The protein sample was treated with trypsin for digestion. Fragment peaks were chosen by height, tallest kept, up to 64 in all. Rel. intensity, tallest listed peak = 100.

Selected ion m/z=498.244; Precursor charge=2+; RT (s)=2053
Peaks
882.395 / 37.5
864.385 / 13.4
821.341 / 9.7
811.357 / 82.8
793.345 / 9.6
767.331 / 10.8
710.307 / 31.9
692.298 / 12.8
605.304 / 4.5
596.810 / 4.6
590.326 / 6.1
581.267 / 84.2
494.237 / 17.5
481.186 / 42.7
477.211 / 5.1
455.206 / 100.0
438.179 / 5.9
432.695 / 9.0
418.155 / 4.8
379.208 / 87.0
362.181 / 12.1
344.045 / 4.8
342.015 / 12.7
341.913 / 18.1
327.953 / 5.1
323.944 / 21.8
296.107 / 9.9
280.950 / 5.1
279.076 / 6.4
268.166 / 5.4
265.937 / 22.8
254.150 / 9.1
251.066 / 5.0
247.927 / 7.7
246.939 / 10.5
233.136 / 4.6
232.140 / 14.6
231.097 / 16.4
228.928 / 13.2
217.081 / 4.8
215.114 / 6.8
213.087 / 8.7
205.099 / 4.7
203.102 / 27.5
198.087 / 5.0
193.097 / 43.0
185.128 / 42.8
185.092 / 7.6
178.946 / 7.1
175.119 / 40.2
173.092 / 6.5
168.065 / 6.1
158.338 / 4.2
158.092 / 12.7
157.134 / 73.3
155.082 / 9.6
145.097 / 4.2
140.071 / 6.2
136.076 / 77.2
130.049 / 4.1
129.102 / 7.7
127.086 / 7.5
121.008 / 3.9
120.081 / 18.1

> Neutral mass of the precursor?
Applying (m/z − 1.00728) × 2 yields 994.473 Da.

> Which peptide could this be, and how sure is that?
LATESDFGR
Confidence in the match: near certain, 99%

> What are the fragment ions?
120.081,F immonium
145.097,int(AT-CO)
155.082,int(AT-H2O)
157.134,a2
158.092,y1-NH3
173.092,int(AT)
175.119,y1
185.128,b2
203.102,int(TE-CO)
205.099,int(FG)
213.087,int(TE-H2O)
215.114,y2-NH3
217.081,int(ES)
231.097,int(TE)
232.140,y2
268.166,b3-H2O
362.181,y3-NH3
379.208,y3
432.695,y8-H2O^2
477.211,y4-NH3
494.237,y4
581.267,y5
692.298,y6-H2O
710.307,y6
793.345,y7-H2O
811.357,y7
864.385,y8-H2O
882.395,y8